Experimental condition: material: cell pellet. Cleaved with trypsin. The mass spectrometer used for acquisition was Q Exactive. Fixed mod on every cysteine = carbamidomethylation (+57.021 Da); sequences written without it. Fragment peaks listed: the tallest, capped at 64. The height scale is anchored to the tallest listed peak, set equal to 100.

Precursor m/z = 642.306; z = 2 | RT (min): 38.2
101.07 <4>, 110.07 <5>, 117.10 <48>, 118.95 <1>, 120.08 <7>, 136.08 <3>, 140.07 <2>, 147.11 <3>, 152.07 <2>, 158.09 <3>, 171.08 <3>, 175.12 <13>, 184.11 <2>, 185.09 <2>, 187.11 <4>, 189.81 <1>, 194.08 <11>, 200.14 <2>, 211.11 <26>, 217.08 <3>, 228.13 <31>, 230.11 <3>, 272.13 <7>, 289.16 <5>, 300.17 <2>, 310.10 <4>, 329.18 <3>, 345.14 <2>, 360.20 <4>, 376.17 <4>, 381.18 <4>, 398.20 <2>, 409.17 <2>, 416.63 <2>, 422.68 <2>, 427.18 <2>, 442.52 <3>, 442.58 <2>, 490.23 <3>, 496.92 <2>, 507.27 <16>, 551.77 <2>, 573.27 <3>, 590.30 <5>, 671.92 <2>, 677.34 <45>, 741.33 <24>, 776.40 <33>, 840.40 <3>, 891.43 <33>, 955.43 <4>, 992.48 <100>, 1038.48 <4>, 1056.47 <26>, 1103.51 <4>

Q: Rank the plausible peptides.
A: VQTDVSM[Oxidation]FANR, probability 99%

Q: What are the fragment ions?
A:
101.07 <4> Imm-Q, 110.07 <5> ?, 117.10 <48> ?, 118.95 <1> ?, 120.08 <7> Imm-F, 136.08 <3> ?, 140.07 <2> ?, 147.11 <3> ?, 152.07 <2> ?, 158.09 <3> y1-NH3, 171.08 <3> ?, 175.12 <13> y1, 184.11 <2> ?, 185.09 <2> ?, 187.11 <4> ?, 189.81 <1> ?, 194.08 <11> ?, 200.14 <2> a2, 211.11 <26> b2-NH3, 217.08 <3> ?, 228.13 <31> b2, 230.11 <3> ?, 272.13 <7> y2-NH3, 289.16 <5> y2, 300.17 <2> ?, 310.10 <4> ?, 329.18 <3> b3, 345.14 <2> int. QTD, 360.20 <4> y3, 376.17 <4> ?, 381.18 <4> ?, 398.20 <2> ?, 409.17 <2> ?, 416.63 <2> ?, 422.68 <2> ?, 427.18 <2> b4-NH3, 442.52 <3> ?, 442.58 <2> ?, 490.23 <3> y4-NH3, 496.92 <2> ?, 507.27 <16> y4, 551.77 <2> ?, 573.27 <3> ?, 590.30 <5> y5-CH4SO, 671.92 <2> ?, 677.34 <45> y6-CH4SO, 741.33 <24> y6, 776.40 <33> y7-CH4SO, 840.40 <3> y7, 891.43 <33> y8-CH4SO, 955.43 <4> y8, 992.48 <100> y9-CH4SO, 1038.48 <4> ?, 1056.47 <26> y9, 1103.51 <4> ?

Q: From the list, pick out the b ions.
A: b2 and b3.

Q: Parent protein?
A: DUF1565 domain-containing protein (HMPREF9195_00873, A0AA87NR68, Treponema medium), residues 403 to 413.

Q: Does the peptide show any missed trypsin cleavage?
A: None were missed.

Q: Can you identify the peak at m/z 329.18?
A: Identity of m/z 329.18: b3 - the first 3 residues (VQT), charge 1+.